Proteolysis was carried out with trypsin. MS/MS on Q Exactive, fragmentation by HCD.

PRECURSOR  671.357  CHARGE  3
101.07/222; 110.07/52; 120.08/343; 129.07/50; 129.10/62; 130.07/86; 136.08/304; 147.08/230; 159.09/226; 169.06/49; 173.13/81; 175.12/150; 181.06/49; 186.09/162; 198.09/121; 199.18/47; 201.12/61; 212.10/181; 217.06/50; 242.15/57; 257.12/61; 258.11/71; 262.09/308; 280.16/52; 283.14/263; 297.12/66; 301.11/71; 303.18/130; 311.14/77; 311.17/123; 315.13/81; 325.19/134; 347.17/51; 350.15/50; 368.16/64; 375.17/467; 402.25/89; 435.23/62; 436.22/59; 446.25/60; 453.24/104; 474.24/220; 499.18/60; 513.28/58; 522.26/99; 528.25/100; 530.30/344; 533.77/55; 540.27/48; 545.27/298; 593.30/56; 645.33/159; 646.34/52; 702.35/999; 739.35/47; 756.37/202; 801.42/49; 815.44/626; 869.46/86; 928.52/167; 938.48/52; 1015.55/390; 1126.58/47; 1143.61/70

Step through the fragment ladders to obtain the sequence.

Taking the precursor at m/z 671.357 with its charge of 3+, we get a neutral mass of 2011.049 Da.

Series: y; read from: C-terminus; start: water plus a proton (19.018):
y1 175.12: +156.10 = R
y? 303.18: +128.06 = a gap that fits Q, or A + G (order open)
y? 402.25: +99.07 = V
y? 530.30: +128.05 = Q
y? 645.33: +115.03 = D
y? 702.35: +57.02 = G
y? 815.44: +113.09 = L/I
y? 928.52: +113.08 = L/I
y? 1015.55: +87.03 = S
y? 1143.61: +128.06 = Q
The whole peptide (MH+) lies 868.45 above the last y ion, matching an unassigned stretch

We read the b series from the N-terminus, starting from a proton (1.007):
b2 262.09: +261.08 = a gap that fits M(+15.99) + N (order open)
b3 375.17: +113.08 = L/I
b4 474.24: +99.07 = V
b5 545.27: +71.03 = A
b7 756.37: +211.10 = a gap that fits N + P (order open)
b8 869.46: +113.09 = L/I

What the steps support is (261.08 Da)LVA(211.10 Da)LQSLLGDQV(128.06 Da)R; they leave the rest open. Each L may be isoleucine.

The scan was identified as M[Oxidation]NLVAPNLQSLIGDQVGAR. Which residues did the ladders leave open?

Gap 261.08 -> M[Oxidation]N (261.078)
Gap 211.10 -> PN (211.096)
Gap 128.06 -> GA (128.059)
Whole peptide: calculated 2011.052 Da, measured 2011.049.

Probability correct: 0.99
Peaks accounted for: 101.07 -> Q immonium, 129.07 -> internal GA, 173.13 -> internal SL-CO, 175.12 -> y1, 198.09 -> b2-CH4SO, 201.12 -> internal SL, 212.10 -> internal PN, 242.15 -> internal LQ, 262.09 -> b2, 301.11 -> internal GDQ, 303.18 -> y3, 311.17 -> b3-CH4SO, 325.19 -> internal PNL, 347.17 -> a3, 375.17 -> b3, 402.25 -> y4, 453.24 -> internal PNLQ, 474.24 -> b4, 513.28 -> y5-NH3, 528.25 -> b5-NH3, 530.30 -> y5, 540.27 -> internal PNLQS, 545.27 -> b5, 645.33 -> y6, 702.35 -> y7, 739.35 -> b7-NH3, 756.37 -> b7, 815.44 -> y8, 869.46 -> b8, 928.52 -> y9, 1015.55 -> y10, 1126.58 -> y11-NH3, 1143.61 -> y11